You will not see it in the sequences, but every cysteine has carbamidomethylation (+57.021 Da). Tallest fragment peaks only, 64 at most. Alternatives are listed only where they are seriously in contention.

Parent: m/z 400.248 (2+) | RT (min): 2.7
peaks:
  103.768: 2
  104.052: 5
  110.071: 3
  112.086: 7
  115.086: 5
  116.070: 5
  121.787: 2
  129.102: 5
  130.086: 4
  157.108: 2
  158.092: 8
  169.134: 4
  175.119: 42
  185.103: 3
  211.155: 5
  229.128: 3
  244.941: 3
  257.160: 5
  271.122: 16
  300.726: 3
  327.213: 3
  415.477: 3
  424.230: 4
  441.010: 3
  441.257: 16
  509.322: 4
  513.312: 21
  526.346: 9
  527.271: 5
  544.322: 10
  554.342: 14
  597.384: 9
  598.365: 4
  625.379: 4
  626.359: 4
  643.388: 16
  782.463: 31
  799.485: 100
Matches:
- RVANIAR (prob. 0.90)
- RVGGALAR (prob. 0.10)
Elemental formula: C33H62N14O9; Calculated monoisotopic mass: 798.4824 Da; Matched intensity: 38%; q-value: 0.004; Measured neutral mass: 798.481 Da; Order not fixed by the main ion series: none
Marked peaks (top candidate): imm(R-NH3) (112.086), y(1)-H2O (157.108), y(1)-NH3 (158.092), y(1) (175.119), y(2)-NH3 (229.128), b(3) (327.213), b(4)-NH3 (424.230), b(4) (441.257), a(5) (526.346), y(5) (544.322), b(5) (554.342), a(6) (597.384), b(6) (625.379), y(6)-NH3 (626.359), y(6) (643.388)

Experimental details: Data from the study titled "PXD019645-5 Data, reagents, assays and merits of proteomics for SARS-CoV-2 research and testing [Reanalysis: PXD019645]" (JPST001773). The protein sample was treated with trypsin for digestion. Instrument = Orbitrap Fusion Lumos.